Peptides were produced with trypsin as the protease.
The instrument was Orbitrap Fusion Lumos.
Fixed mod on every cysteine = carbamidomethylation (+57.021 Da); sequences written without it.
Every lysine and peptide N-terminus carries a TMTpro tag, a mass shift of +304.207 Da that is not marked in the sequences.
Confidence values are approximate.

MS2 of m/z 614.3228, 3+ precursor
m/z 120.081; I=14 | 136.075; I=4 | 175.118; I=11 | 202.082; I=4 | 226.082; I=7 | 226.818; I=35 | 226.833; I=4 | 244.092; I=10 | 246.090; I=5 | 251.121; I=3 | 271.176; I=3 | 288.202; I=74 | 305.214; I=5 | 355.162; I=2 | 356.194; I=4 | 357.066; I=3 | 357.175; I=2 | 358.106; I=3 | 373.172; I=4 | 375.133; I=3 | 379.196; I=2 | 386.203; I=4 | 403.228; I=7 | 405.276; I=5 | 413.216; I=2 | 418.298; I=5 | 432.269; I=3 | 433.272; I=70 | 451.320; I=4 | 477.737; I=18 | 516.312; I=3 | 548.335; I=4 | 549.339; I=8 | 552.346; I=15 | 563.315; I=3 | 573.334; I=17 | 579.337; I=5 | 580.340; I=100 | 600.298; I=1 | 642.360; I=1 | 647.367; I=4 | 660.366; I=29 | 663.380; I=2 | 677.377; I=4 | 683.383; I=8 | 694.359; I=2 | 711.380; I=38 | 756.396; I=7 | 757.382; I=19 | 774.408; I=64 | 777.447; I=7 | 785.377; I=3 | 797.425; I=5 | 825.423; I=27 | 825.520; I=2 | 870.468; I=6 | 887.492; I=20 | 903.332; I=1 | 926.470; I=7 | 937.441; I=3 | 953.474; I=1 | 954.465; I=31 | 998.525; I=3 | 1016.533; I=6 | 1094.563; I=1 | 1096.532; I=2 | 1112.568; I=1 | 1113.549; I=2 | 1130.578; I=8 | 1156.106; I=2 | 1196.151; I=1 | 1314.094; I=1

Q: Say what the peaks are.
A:
580.340: b2
288.202: y2
433.272: b1
774.408: y7
711.380: b3
954.465: b5
660.366: y6
825.423: b4
887.492: y8
757.382: y7-17
573.334: y5
552.346: a2
120.081: imm F
175.118: y1
244.092: int. NE
683.383: a3
1130.578: y10
926.470: a5
403.228: y3
226.082: int. NE-18
756.396: y7-18
870.468: y8-17
1016.533: y9
405.276: a1
246.090: int. MN
797.425: a4
305.214: whole tag
386.203: y3-17
373.172: int. SGLD
202.082: int. NS
563.315: b2-17
271.176: y2-17
998.525: y9-18
937.441: b5-17
375.133: int. MNE
516.312: y4
694.359: b3-17
357.175: int. NEL
379.196: y7-17(2+)
1113.549: y10-17
642.360: y6-18
1112.568: y10-18

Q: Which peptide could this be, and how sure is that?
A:
#1 QFMNELNSGLDLR	firm

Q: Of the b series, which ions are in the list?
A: b1, b2, b3, b4 and b5.

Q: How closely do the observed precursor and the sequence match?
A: The mass error is -0.4 ppm, as the calculated m/z is 614.3231.

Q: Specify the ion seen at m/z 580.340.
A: The peak at m/z 580.340 comes from b2, that is, the first 2 residues (QF), charge 1+.

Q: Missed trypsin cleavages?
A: There are none.